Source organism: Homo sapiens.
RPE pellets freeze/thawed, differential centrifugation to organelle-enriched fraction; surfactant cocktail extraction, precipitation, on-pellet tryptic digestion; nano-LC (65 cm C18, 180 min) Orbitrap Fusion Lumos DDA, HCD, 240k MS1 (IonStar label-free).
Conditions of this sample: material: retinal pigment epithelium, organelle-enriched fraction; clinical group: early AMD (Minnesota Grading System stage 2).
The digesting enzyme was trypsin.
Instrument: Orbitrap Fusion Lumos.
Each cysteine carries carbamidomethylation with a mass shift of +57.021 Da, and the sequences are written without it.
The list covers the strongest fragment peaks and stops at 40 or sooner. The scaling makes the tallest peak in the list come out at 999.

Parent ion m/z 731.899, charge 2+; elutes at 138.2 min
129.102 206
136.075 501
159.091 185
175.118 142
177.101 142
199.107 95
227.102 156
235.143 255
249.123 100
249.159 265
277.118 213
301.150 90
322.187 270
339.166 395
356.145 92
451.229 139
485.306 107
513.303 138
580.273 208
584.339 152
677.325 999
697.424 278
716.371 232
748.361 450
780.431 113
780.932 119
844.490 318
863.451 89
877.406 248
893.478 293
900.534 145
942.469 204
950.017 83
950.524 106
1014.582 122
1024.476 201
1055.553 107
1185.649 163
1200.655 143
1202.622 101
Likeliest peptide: YVWNGELLDIIK (prob. 90%)
PTMs: none
Elemental formula: C70H107N15O19
Calculated monoisotopic mass: 1461.7868 Da
Explained intensity: 19%
Bond coverage: 3 of 11
Measured neutral mass: 1461.783 Da
Residues the ladder does not order: Y1-V2, G5-K12
Interpreted peaks:
ion	m/z
y1-18	129.102
immonium Y	136.075
immonium W	159.091
a2	235.143
y8	900.534
y9	1014.582
y10	1200.655
Probably mixed in: KGDLVAIFPPVLHGDPEIFEAPEEFR, 4+, precursor 731.38. Ions: y1 175.118, b3 301.150, y2 322.187, y3 451.229, b5 513.303, y4 580.273, b6 584.339, y5 677.325, b7 697.424, y6 748.361, b8 844.490, y7 877.406, y8 1024.476